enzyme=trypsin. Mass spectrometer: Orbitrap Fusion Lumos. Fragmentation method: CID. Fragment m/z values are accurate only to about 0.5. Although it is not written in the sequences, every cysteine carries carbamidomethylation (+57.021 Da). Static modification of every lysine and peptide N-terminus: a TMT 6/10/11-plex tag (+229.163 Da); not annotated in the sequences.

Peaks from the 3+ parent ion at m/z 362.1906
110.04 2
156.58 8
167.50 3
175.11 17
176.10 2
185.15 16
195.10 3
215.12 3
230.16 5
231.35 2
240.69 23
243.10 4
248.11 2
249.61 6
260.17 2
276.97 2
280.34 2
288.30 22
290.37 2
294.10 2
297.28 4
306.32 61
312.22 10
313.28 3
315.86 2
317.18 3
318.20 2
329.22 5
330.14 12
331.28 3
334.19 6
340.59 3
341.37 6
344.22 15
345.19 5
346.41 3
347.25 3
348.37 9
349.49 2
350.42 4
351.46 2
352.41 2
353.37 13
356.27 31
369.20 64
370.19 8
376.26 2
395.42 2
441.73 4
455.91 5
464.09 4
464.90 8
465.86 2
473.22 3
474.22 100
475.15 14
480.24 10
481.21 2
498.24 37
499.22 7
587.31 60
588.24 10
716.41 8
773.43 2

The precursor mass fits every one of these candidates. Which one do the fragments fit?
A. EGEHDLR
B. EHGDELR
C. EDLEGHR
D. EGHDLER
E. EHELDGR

(C)
Matched fragment ions of the b and y series: 4 for A, 5 for B, 13 for C, 4 for D and 6 for E.

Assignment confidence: 99%
Marked peaks: {"H immonium": 110.04, "y2++": 156.58, "y1+": 175.11, "y3++": 185.15, "y4-H2O++": 240.69, "y4++": 249.61, "y5++": 306.32, "y2+": 312.22, "precursor-H2O+++": 356.27, "y3+": 369.20, "y3+ isotope": 370.19, "b6++": 455.91, "b2+": 474.22, "b2+ isotope": 475.15, "y4-H2O+": 480.24, "y4+": 498.24, "y4+ isotope": 499.22, "b3+": 587.31, "b3+ isotope": 588.24, "b4+": 716.41, "b5+": 773.43}